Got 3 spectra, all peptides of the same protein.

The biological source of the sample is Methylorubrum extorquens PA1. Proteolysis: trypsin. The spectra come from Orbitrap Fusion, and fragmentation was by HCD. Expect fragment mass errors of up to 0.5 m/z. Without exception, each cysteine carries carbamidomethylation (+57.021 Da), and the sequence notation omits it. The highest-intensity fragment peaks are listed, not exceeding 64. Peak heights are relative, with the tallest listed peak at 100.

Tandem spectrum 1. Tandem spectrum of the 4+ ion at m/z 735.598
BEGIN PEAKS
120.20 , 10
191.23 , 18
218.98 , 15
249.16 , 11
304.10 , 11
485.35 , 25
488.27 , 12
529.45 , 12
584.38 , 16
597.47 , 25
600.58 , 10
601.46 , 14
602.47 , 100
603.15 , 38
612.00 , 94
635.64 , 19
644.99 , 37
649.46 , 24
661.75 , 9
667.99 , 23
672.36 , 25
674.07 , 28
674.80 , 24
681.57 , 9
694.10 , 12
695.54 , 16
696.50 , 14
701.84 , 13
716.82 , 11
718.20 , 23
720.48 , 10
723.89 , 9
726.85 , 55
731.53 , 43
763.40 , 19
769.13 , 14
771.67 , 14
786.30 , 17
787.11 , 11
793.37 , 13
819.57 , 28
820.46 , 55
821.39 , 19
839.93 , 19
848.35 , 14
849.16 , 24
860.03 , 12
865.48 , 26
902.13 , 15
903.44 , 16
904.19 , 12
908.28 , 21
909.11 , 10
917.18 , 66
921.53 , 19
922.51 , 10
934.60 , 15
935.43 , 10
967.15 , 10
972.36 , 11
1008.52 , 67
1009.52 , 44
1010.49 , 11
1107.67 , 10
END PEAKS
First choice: AFEHVFEHLDRLNSHVSTGGSEGEER [confident, 99%]
Explained peaks: 612.00 is b15^3 | 1008.52 is y10 | 917.18 is b15^2 | 820.46 is y8 | 726.85 is b19^3 | 1009.52 is y10 iso1 | 644.99 is b16^3 | 485.35 is b4 | 921.53 is y9 | 821.39 is y8 iso1 | 763.40 is y7 | 191.23 is a2 | 903.44 is y9-H2O | 584.38 is b5 | 972.36 is y18^2 | 1107.67 is y11 | 120.20 is imm(F) | 922.51 is y9 iso1

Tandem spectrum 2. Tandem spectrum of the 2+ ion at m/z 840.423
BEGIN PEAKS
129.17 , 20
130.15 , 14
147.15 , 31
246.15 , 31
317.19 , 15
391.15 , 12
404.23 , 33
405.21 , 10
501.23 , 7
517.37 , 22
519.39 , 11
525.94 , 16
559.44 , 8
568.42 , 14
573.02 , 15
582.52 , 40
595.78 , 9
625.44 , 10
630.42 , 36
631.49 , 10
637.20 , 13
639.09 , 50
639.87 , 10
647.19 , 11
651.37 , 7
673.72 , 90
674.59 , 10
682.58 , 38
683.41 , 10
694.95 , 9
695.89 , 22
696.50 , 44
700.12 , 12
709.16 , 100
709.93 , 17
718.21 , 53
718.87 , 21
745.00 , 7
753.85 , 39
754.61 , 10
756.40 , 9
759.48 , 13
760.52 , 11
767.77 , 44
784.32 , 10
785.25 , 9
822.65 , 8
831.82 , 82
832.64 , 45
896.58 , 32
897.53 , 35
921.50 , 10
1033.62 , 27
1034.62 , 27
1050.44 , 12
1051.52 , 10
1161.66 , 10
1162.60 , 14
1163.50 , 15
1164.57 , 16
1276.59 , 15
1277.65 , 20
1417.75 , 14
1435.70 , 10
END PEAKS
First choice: SSDTQQHHELLSAVK [confident, 99%]
Explained peaks: 831.82 is p-H2O^2 | 639.09 is b11^2 | 582.52 is b10^2 | 753.85 is y13^2 | 682.58 is b12^2 | 630.42 is y6 | 404.23 is y4 | 896.58 is y8 | 147.15 is y1 or a2 | 246.15 is y2 | 1033.62 is y9 | 517.37 is y5 | 695.89 is y12^2 | 129.17 is y1-H2O | 525.94 is b9^2 | 317.19 is y3 | 1163.50 is b10 | 1276.59 is b11 | 1417.75 is b13-NH3 | 759.48 is y7 | 391.15 is b4 | 1050.44 is b9 | 647.19 is b6 | 405.21 is y4 iso1 | 631.49 is y6 iso1 | 784.32 is b7 | 1161.66 is y10 | 921.50 is b8 | 756.40 is a7 | 501.23 is b5-H2O

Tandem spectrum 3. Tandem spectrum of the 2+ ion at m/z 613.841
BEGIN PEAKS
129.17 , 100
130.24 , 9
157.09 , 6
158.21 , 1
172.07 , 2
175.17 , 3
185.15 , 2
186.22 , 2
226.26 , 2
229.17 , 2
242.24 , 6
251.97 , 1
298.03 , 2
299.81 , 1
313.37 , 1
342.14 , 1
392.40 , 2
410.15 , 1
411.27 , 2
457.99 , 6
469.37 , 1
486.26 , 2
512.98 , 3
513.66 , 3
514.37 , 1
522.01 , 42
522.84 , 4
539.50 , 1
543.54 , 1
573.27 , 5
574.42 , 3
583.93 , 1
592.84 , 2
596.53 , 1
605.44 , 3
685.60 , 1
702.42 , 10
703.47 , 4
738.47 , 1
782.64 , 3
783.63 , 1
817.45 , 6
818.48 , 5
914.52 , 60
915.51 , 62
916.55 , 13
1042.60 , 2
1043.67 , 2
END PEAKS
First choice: ALKPDESPTLR [confident, 99%]
Explained peaks: 914.52 is y8 | 522.01 is y9^2 | 702.42 is y6 | 457.99 is y8^2 | 817.45 is y7 | 573.27 is y5 | 703.47 is y6 iso1 | 512.98 is y9-H2O^2 | 175.17 is y1 | 1042.60 is y9

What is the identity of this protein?
Uncharacterized protein (BK022_04905, A0A1S1PA94).

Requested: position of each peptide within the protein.
SSDTQQHHELLSAVK (2-16), AFEHVFEHLDRLNSHVSTGGSEGEER (33-58), ALKPDESPTLR (59-69).

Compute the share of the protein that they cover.
The sequence coverage is 52 of 69 residues, equal to 75%.